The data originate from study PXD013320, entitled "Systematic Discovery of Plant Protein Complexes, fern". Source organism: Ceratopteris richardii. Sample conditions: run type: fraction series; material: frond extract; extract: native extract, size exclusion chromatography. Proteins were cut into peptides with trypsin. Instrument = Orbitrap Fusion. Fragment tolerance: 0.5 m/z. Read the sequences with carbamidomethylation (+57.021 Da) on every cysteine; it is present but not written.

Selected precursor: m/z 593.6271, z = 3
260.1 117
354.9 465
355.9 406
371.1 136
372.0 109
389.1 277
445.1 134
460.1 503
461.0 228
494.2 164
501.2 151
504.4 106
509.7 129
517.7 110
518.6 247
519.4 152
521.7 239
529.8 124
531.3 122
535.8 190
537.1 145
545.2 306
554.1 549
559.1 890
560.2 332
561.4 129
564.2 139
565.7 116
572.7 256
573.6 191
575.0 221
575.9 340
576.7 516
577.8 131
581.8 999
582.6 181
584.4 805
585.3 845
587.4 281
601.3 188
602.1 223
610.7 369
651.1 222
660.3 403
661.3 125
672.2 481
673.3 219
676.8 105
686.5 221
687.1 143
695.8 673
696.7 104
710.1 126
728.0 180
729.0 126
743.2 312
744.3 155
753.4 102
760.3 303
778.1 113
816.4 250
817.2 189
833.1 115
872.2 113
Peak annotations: 260.1 (y2 +LK); 389.1 (y3 +E); 460.1 (y4 +A); 559.1 (y5 +V); 672.2 (y6 +L); 743.2 (y7 +A); 872.2 (y8 +E); 501.2 (y9++ +E); 778.1 (b8); 518.6 (b10++ +EE); 554.1 (b11++ +A); 610.7 (b12++ +L); 660.3 (b13++ +V); 695.8 (b14++ +A); 760.3 (b15++ +E); 560.2 (y5 isotope); 673.3 (y6 isotope); 744.3 (y7 isotope)
Candidates:
#1 SKDSSDGTEEALVAELK	99%
Modifications: none
Formula: C73H123N19O32
Error: +0.7 ppm
Cleavages seen: 8 of 16
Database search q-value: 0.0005
Protein: GST N-terminal domain-containing protein (KP509_22G075700, A0A8T2S6J9)
Protein positions: 192-208
Species: Ceratopteris richardii
Observed mass: 1777.859 Da